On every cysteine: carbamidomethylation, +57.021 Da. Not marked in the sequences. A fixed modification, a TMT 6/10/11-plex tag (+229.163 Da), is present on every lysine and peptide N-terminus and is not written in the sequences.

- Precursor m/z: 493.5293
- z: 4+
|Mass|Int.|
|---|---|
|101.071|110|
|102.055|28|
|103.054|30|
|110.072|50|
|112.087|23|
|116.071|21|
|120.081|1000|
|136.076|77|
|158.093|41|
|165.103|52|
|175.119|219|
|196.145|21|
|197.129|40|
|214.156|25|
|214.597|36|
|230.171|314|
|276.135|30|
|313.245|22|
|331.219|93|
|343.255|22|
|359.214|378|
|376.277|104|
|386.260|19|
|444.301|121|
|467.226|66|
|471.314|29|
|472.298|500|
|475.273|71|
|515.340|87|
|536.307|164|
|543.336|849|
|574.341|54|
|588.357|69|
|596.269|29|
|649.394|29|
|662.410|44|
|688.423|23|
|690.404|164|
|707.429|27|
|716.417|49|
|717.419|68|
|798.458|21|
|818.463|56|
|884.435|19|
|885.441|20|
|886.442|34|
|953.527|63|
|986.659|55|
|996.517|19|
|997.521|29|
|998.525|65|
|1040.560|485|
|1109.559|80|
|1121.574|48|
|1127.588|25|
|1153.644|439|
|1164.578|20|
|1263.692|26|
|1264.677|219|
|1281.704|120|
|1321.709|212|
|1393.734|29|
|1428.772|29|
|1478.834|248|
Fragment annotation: 175.119 is y1, 467.226 is y3, 596.269 is y4, 953.527 is y5, 1040.560 is y6, 1153.644 is y7, 1281.704 is y8, 1428.772 is y9, 359.214 is b1, 472.298 is b2, 543.336 is b3, 690.404 is b4, 818.463 is b5, 688.423 is b8++, 158.093 is y1-NH3, 1263.692 is y8-H2O, 1264.677 is y8-NH3, 331.219 is a1, 444.301 is a2, 515.340 is a3, 662.410 is a4, 276.135 is FQ internal, 574.341 is SKE internal, 101.071 is Q immonium, 102.055 is E immonium, 112.087 is R-NH3 immonium, 120.081 is F immonium, 136.076 is Y immonium, 230.171 is intact tag
Peptide: ELAFQISKEYER - confident
Explained intensity: 75%
Cleavages seen: 10 of 11
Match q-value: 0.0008
Neutral mass: 1970.088 Da
Stretches of unproven order: Y10-E11

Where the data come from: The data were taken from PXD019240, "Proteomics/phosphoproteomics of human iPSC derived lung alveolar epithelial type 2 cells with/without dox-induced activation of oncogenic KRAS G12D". The sample was obtained from Homo sapiens. Experimental condition: strain: iPSC line with NKX2-1 GFP and SFTPC tdTomato reporters; material: iPSC-derived alveolar epithelial type 2 cells; genotype: doxycycline-inducible KRAS G12D in AAVS1; extract: whole proteome; tmt mix: doxycycline vs vehicle. The digest was prepared with trypsin. Acquisition instrument: Q Exactive HF-X. Processing: isotope clusters collapsed and converted to charge 1; other peaks left as measured.